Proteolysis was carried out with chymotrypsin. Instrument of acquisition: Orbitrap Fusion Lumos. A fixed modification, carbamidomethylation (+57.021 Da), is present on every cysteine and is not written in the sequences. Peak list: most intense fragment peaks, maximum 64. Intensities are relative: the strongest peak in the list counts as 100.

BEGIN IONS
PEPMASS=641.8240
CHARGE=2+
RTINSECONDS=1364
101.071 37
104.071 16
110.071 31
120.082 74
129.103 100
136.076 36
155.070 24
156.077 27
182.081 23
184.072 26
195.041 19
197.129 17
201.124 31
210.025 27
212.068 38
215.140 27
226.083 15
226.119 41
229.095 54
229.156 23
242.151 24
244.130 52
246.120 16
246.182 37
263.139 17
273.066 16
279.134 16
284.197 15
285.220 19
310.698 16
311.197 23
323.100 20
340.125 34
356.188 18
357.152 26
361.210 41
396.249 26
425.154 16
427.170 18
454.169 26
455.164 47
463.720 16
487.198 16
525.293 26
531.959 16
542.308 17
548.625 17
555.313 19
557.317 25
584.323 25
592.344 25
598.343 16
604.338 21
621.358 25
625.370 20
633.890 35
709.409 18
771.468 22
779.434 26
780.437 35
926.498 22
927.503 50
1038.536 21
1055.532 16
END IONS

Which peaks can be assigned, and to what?
101.07 is immonium Q | 120.08 is immonium F | 212.07 is b2-NH3 | 229.10 is b2 | 229.16 is y2-NH3 | 246.18 is y2 | 340.13 is b3-NH3 | 357.15 is b3 | 361.21 is y3 | 487.20 is b4-NH3 | 604.34 is y5-NH3 | 621.36 is y5 | 779.43 is y7 | 926.50 is y8

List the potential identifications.
NNQFASFIDKV (0.99)

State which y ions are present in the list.
y2, y3, y5, y7 and y8.

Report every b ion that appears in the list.
b2 and b3.